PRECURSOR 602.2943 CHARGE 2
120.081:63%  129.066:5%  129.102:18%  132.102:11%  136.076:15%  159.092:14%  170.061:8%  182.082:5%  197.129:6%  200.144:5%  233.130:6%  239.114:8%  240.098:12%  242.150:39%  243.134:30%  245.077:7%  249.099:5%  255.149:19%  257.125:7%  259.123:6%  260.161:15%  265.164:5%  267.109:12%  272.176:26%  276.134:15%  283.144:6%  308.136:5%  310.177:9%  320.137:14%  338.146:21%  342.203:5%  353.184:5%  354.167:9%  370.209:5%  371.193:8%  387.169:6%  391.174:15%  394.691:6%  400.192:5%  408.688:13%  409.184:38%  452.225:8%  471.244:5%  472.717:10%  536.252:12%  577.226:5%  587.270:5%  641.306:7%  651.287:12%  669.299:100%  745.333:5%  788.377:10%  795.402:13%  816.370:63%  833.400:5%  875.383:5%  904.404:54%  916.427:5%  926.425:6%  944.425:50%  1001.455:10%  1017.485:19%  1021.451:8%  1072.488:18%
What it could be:
* EHAAPYFQQL: 0.99
Mods: none
Chemical formula: C56H78N14O16
Intensity explained: 66%
Cleavages seen: 7 of 9
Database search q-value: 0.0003
From protein: E1A-binding protein p400 (EP400, Q96L91)
Location: 1867-1876
Organism: Homo sapiens
Observed mass: 1202.574 Da
Ion assignments: y1 = 132.102; y2 = 260.161; y6 = 795.402; b2 = 267.109; b3 = 338.146; b4 = 409.184; b6 = 669.299; b7 = 816.370; b7 2+ = 408.688; b8 = 944.425; b8 2+ = 472.717; b9 = 1072.488; y2-H2O = 242.150; y2-NH3 = 243.134; y3-H2O = 370.209; y3-NH3 = 371.193; b2-H2O = 249.099; b3-H2O = 320.137; b4-H2O = 391.174; b6-H2O = 651.287; b8-H2O = 926.425; a2 = 239.114; a6 = 641.306; a7 = 788.377; a8 = 916.427; int QQ = 257.125; int FQ = 276.134; int PYFQ = 536.252; immonium F = 120.081; immonium Y = 136.076

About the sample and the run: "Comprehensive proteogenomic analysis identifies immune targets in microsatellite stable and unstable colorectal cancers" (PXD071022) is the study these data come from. Sampled organism(s): Homo sapiens. Experimental condition: material: primary tumor tissue (colon); clinical group: colorectal adenocarcinoma; extract: HLA class I peptides (W6/32 immunoprecipitation). Measurement was carried out with no protease digestion. Spectra from Orbitrap Ascend.